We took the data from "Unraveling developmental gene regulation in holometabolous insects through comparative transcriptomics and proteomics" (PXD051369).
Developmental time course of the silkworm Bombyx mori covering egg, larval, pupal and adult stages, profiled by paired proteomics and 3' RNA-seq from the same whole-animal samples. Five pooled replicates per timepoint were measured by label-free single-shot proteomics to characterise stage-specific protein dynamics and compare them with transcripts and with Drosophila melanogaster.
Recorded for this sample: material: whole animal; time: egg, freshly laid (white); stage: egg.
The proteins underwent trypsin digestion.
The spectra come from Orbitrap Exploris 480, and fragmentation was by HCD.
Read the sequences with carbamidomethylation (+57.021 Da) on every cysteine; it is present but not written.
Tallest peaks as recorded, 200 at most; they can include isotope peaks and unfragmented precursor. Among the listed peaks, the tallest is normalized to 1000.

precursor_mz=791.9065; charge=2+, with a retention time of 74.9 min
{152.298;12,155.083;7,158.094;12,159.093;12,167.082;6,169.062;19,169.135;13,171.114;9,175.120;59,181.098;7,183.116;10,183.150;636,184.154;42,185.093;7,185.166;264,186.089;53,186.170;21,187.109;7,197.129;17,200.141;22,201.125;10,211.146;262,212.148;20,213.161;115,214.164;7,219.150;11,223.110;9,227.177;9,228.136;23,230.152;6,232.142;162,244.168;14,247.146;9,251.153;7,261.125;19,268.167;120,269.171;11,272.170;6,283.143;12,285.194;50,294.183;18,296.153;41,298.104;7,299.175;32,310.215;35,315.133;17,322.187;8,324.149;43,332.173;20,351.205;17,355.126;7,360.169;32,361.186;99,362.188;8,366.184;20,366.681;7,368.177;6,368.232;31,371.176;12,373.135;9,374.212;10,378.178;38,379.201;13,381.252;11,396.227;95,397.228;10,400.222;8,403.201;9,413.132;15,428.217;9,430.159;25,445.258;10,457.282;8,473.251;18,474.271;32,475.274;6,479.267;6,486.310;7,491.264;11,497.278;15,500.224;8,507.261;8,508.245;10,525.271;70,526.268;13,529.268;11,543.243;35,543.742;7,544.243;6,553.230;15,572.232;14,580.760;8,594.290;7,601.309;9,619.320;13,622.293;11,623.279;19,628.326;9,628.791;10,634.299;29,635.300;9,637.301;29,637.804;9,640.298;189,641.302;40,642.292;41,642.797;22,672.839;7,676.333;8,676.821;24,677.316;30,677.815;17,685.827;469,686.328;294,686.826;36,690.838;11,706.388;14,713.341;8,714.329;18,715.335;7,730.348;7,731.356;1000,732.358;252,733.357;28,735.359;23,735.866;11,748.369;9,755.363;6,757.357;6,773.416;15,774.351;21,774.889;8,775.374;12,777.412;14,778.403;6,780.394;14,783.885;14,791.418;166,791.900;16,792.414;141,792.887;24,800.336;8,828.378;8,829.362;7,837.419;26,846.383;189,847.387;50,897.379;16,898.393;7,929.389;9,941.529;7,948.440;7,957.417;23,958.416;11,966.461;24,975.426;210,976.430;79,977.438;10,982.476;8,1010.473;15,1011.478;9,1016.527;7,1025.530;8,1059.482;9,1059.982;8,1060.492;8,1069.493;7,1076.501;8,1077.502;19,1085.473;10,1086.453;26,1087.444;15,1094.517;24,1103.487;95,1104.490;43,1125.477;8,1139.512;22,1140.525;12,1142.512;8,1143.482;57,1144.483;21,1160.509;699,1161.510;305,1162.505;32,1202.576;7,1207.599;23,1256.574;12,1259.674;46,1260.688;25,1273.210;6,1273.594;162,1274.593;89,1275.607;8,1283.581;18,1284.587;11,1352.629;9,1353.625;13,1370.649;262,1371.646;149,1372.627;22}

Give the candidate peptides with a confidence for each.
IVPLGQEDPCIEGR
Conf.: near certain, 99%

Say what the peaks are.
y6 731.356 | y10 1160.509 | int. PL-CO 183.150 | y12++ 685.827 | y10 M+1 1161.510 | y12++ M+1 686.328 | a2 185.166 | int. PL 211.146 | y12 1370.649 | y6 M+1 732.358 | y8 975.426 | int. PLGQED 640.298 | y7 846.383 | y11 1273.594 | y2 232.142 | y12 M+1 1371.646 | int. PLG 268.167 | b2 213.161 | y3 361.186 | int. PLGQ 396.227 | y9 1103.487 | y11 M+1 1274.593 | y8 M+1 976.430 | int. PLGQE 525.271 | y1 175.120 | y10-NH3 1143.482 | int. GQ 186.089 | y7 M+1 847.387 | y9 M+1 1104.490 | int. PL-CO M+1 184.154 | int. PLGQED M+1 641.302 | y12++ M+2 686.826 | b3 310.215 | y9-H2O++ 543.243 | y10 M+2 1162.505 | int. LGQ 299.175 | y4 474.271 | y12-NH3++ 677.316 | y11++ 637.301 | y5 634.299 | y6 M+2 733.357 | y9-NH3 1086.453 | int. GQED 430.159 | y12-H2O++ 676.821 | y8-H2O 957.417 | y13++ 735.359 | y10-NH3 M+1 1144.483 | a2 M+1 186.170 | int. PL M+1 212.148 | y6-NH3 714.329 | y12-NH3++ M+1 677.815 | int. GQE 315.133 | int. VP 197.129 | precursor++ 791.900 | int. VP-CO 169.135 | y12-NH3 1353.625 | y1-NH3 158.094 | y11-NH3 1256.574 | int. PCI 371.176 | y13++ M+1 735.866 | int. PLG M+1 269.171 | y8-H2O M+1 958.416 | int. PLGQ M+1 397.228 | y8 M+2 977.438 | y9-H2O 1085.473 | y11-NH3++ 628.791 | int. LG 171.114 | int. LGQE 428.217 | y11++ M+1 637.804 | int. QED 373.135 | y12-H2O 1352.629 | y5 M+1 635.300 | y11 M+2 1275.607 | y7-H2O 828.378 | int. PCIE 500.224 | y3 M+1 362.188 | y6-H2O 713.341 | y10++ 580.760 | b2 M+1 214.164 | y6-NH3 M+1 715.335 | y7-NH3 829.362 | int. QED-H2O 355.126 | y9-H2O++ M+1 543.742 | y4 M+1 475.274 | y9-H2O++ M+2 544.243

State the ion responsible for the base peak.
m/z 731.356: y6, the last 6 residues (PCIEGR), charge 1+.